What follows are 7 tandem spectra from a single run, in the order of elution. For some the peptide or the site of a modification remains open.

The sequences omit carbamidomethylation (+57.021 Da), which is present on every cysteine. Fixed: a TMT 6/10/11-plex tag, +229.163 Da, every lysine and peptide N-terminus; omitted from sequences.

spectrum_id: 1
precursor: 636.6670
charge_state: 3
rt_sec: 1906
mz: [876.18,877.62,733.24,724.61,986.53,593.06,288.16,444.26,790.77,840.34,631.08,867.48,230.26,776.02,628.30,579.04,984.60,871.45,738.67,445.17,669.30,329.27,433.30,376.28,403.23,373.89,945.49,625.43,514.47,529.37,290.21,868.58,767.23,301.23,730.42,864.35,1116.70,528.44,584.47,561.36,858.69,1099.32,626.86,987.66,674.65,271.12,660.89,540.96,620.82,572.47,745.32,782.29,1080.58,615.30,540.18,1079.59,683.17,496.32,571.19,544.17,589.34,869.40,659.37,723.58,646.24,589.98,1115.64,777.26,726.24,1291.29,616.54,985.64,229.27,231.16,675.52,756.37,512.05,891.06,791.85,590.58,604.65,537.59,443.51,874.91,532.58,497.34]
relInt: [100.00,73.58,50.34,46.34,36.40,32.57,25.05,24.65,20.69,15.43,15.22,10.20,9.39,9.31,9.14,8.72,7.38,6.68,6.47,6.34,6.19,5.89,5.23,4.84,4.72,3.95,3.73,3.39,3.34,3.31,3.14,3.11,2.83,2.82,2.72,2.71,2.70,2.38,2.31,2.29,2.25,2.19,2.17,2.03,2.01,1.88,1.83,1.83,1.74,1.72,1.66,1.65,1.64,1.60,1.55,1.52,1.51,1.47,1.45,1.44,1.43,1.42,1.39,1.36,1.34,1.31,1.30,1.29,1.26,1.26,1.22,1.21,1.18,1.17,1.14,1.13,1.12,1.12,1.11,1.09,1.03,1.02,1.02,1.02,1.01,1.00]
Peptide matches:
* VDQSAVGFEYQGK plus a sodium ion in place of a proton (+21.982 Da), site not determined (confidence 90%)
Taxon: Homo sapiens
Peaks accounted for: 733.24: y11++, 724.61: y4, 593.06: b9++, 444.26: b2, 790.77: y12++, 631.08: prec-H2O+++, 445.17: b2 isotope, 669.30: y10++, 329.27: b1, 433.30: y2, 376.28: y1, 625.43: y9++, 301.23: a1, 730.42: b5, 561.36: y3

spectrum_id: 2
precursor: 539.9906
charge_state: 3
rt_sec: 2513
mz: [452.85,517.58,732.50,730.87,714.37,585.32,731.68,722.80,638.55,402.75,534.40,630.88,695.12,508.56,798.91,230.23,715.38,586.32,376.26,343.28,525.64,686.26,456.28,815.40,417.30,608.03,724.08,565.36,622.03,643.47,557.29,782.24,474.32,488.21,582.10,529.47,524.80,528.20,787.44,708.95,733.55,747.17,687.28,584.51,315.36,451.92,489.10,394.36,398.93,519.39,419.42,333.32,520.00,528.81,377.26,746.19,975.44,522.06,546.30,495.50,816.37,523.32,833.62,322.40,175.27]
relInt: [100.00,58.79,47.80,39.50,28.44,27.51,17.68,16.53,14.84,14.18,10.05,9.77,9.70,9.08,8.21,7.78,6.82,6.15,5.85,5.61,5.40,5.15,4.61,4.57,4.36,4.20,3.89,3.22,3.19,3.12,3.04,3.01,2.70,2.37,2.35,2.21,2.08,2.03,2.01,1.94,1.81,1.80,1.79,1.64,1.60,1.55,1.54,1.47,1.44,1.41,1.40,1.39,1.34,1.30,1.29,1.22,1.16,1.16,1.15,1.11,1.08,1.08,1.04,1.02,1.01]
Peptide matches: no peptide assigned

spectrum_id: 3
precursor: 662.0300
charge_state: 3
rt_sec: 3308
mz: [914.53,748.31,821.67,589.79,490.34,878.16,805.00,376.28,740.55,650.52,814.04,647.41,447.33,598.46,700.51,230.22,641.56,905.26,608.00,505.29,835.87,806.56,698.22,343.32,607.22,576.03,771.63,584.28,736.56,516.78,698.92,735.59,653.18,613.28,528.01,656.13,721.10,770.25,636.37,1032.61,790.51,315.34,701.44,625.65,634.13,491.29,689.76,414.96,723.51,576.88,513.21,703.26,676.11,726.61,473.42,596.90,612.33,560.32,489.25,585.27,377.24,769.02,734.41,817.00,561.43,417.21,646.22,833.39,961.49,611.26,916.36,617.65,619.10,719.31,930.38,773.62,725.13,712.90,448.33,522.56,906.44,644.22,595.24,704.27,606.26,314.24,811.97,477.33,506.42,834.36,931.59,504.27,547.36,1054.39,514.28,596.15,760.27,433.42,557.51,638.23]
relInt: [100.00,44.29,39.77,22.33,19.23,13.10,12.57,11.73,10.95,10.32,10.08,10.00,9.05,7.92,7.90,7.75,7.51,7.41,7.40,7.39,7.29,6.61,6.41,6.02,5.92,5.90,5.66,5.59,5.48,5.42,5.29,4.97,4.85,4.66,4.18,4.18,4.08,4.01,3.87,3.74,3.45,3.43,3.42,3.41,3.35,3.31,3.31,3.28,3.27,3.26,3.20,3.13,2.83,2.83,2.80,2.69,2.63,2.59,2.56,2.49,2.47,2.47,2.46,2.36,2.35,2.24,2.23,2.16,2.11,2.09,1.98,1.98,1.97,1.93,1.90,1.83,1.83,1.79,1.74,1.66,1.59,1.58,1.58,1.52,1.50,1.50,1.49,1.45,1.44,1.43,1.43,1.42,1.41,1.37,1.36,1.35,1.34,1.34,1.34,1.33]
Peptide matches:
* IFVGGLNPEATEEK plus a sodium ion in place of a proton (+21.982 Da), site not determined (confidence 90%)
Peaks accounted for: 748.31: y12++, 821.67: y13++, 589.79: b9++, 490.34: b2, 805.00: b13++, 376.28: y1, 740.55: b12++, 641.56: y9++, 806.56: y5, 343.32: b1, 735.59: y4, 315.34: a1, 491.29: b2 isotope, 377.24: y1 isotope

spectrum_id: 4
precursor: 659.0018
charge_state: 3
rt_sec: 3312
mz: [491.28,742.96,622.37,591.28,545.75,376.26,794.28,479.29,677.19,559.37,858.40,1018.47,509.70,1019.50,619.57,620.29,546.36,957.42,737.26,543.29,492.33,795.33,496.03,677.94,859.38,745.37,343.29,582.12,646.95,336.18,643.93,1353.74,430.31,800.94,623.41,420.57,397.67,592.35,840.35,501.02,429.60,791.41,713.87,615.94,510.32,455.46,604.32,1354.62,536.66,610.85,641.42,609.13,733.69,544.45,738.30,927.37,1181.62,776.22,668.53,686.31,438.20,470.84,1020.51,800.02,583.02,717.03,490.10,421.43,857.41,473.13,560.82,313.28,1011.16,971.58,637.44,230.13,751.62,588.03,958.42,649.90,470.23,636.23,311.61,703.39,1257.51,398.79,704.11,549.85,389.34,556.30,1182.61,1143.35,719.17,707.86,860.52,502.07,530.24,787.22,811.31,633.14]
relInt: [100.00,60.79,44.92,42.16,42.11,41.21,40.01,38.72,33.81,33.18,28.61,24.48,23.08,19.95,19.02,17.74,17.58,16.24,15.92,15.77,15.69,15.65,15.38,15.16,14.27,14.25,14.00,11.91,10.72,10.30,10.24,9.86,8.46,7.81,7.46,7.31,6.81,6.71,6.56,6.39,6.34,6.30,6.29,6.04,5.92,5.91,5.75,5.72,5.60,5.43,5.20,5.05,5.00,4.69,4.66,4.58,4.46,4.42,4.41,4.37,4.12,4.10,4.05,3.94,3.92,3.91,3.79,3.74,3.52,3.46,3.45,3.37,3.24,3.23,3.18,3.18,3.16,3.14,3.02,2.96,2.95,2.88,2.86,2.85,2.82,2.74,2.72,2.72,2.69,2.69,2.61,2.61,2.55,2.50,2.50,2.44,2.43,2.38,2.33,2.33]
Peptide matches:
* ISLN(deam)SLCYGDMDK (confidence 95%)
Precursor mass error: -0.4 ppm
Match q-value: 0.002
Taxon: Homo sapiens
Peaks accounted for: 491.28: y2, 742.96: b11++, 622.37: y3, 591.28: b8++, 376.26: y1, 794.28: y5, 479.29: y6++, 677.19: b10++, 559.37: y7++, 858.40: b6, 1018.47: b7, 509.70: b7++, 1019.50: b7 isotope, 619.57: b9++, 957.42: y6, 737.26: y4, 543.29: b3, 492.33: y2 isotope, 795.33: y5 isotope, 859.38: b6 isotope, 745.37: b5, 343.29: b1, 430.31: b2, 623.41: y3 isotope, 544.45: b3 isotope, 738.30: y4 isotope, 1181.62: b8, 958.42: y6 isotope, 1182.61: b8 isotope

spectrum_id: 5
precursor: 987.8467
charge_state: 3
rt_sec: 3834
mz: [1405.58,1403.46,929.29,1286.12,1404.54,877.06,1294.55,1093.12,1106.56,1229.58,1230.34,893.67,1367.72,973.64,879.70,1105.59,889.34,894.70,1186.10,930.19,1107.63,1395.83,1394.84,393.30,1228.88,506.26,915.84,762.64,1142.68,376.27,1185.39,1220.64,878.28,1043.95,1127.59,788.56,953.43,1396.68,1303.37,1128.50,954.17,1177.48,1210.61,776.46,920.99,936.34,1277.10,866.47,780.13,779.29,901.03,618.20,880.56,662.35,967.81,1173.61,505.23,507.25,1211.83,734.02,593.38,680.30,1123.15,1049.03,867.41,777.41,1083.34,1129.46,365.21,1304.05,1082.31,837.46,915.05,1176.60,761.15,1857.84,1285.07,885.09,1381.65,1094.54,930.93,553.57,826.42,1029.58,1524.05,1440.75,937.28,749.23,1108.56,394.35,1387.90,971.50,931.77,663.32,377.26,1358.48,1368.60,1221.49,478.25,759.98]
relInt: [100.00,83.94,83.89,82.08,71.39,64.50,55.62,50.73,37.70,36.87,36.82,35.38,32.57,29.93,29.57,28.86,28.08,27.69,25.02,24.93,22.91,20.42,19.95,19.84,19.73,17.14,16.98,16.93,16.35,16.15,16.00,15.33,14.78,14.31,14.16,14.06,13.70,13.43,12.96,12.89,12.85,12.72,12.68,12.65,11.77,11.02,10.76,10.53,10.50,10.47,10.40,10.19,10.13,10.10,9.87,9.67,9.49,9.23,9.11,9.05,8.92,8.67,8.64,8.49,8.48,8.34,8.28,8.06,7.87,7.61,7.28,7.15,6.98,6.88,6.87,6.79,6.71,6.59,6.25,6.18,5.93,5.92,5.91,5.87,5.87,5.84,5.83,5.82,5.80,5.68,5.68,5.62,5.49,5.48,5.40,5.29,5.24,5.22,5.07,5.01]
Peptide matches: not identified

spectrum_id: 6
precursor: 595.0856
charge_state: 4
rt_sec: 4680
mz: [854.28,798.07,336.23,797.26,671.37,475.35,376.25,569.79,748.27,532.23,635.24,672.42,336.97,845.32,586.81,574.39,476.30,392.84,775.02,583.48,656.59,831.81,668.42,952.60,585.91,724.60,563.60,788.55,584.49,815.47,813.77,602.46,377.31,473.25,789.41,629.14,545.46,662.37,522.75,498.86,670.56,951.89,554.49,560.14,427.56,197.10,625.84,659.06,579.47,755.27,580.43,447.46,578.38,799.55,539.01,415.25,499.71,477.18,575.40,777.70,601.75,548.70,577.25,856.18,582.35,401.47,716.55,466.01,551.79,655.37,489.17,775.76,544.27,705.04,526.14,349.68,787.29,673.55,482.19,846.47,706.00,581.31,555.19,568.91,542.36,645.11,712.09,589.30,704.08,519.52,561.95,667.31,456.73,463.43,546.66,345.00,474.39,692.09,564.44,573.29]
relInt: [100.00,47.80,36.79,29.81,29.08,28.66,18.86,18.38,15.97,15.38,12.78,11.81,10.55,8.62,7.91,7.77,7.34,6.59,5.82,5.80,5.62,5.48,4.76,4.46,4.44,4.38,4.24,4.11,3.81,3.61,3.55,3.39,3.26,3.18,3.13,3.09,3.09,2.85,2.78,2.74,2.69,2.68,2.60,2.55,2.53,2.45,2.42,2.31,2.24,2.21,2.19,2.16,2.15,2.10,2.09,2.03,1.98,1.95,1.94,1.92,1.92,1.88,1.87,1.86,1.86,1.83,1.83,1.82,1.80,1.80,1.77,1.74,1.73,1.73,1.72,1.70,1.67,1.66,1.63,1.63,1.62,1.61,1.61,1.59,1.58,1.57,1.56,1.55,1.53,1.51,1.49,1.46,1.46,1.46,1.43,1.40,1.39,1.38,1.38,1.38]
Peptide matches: not identified

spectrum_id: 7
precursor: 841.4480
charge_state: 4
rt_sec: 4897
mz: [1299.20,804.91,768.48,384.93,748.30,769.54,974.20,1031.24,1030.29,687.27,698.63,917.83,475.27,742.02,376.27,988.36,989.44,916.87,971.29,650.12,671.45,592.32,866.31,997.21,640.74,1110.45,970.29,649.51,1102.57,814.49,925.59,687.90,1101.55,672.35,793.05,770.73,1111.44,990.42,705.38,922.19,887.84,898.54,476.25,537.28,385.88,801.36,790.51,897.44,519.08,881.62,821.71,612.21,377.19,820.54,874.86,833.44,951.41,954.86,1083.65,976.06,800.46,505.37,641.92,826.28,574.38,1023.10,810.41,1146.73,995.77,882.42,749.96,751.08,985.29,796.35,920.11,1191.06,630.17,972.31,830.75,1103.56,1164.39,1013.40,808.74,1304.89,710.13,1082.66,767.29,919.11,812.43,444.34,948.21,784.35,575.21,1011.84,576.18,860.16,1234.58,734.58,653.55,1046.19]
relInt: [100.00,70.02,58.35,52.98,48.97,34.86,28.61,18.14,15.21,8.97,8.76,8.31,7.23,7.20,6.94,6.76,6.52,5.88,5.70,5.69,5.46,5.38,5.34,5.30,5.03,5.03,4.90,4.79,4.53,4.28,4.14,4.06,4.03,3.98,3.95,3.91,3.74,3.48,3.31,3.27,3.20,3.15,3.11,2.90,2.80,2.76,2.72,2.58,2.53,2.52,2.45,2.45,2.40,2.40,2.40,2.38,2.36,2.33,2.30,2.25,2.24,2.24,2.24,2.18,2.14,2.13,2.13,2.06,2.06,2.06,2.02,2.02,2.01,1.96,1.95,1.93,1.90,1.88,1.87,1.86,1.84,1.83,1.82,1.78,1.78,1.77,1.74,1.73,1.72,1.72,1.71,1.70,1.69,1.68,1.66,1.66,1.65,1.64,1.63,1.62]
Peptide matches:
* VN(deam)GEVSHVDIDVLPQIICCSEPPVVK (confidence 95%)
Precursor mass error: -1.1 ppm
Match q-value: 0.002
Taxon: Homo sapiens
Peaks accounted for: 804.91: b13++, 768.48: y5, 384.93: y5++, 748.30: b12++, 769.54: y5 isotope, 1030.29: b17++, 698.63: b11++, 475.27: y2, 376.27: y1, 671.45: y4, 476.25: y2 isotope, 897.44: y6, 377.19: y1 isotope, 574.38: y3

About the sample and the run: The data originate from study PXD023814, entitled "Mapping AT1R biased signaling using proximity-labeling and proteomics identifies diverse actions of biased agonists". Organism of origin: Homo sapiens. The study maps proteins near the angiotensin II type 1 receptor (AT1R) after stimulation with six ligands of different bias (full agonist, partial agonist, G protein-biased and beta-arrestin-biased agonists) at 90 s, 10 min and 60 min, using APEX peroxidase proximity labeling in receptor-overexpressing cells. Biotinylated proteins were enriched and quantified by multiplexed TMT proteomics, with four independent experiments per time point. Conditions of this sample: material: cells (streptavidin-enriched proximity-labeled proteins); genotype: doxycycline-inducible AT1R-APEX overexpression; extract: biotin-streptavidin enrichment; method: TMT multiplexed labeling, Orbitrap. The sample was digested using trypsin. Peptides were fragmented with CID. The fragment scans are low resolution (about ±0.5 m/z).